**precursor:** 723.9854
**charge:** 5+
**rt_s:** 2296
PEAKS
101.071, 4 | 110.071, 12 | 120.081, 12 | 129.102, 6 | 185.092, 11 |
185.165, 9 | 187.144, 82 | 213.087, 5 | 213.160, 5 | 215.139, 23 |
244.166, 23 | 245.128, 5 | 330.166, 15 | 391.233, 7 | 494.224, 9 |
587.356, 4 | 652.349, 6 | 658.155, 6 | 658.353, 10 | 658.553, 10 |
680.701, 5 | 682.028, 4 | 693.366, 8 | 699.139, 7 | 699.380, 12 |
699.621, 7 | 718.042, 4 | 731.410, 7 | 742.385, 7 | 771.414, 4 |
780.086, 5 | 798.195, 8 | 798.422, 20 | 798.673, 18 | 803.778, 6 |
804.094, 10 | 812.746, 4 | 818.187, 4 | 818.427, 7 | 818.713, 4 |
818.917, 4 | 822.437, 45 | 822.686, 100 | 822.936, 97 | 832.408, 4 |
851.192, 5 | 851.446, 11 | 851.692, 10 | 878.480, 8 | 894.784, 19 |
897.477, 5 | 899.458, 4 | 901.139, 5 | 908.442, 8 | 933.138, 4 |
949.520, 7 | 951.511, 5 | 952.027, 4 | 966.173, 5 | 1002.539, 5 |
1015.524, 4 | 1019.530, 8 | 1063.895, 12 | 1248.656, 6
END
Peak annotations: [(110.071, "imm. H"), (120.081, "imm. F"), (129.102, "y1-H2O"), (187.144, "a2"), (215.139, "b2"), (244.166, "y2"), (330.166, "b3"), (391.233, "y3"), (494.224, "PPSPD internal"), (587.356, "y5"), (658.155, "y30^5+"), (658.353, "y30^5+ iso1"), (658.553, "y30^5+ iso2"), (682.028, "y19^3+"), (693.366, "y13^2+"), (731.410, "y7"), (832.408, "y16-NH3^2+"), (878.480, "y8"), (897.477, "y17^2+"), (949.520, "y9"), (1002.539, "y27^3+"), (1063.895, "y29^3+"), (1248.656, "y12")]
Matches:
1. TLDPPSPDVRMHLLHLIASHHGELAFGSPVFPK (90%)
Chemical formula: C166H255N45O44S | Monoisotopic mass: 3614.8820 Da | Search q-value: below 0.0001 | Organism: Akkermansia muciniphila | Observed mass: 3614.891 Da | Order not fixed by the main ion series: T1-L2, P5-S6, P7-L14, H15-L16, I17-H20, G22-L24, G27-S28, P29-V30, P32-K33

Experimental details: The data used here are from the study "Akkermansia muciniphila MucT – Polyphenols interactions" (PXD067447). Origin (species): Akkermansia muciniphila ATCC BAA-835. The sample: strain: MucT (ATCC BAA-835); material: cells; medium: basal medium; treatment: vehicle control; time: 12 h. The digest was prepared with trypsin. Acquisition: HCD on Orbitrap Exploris 480.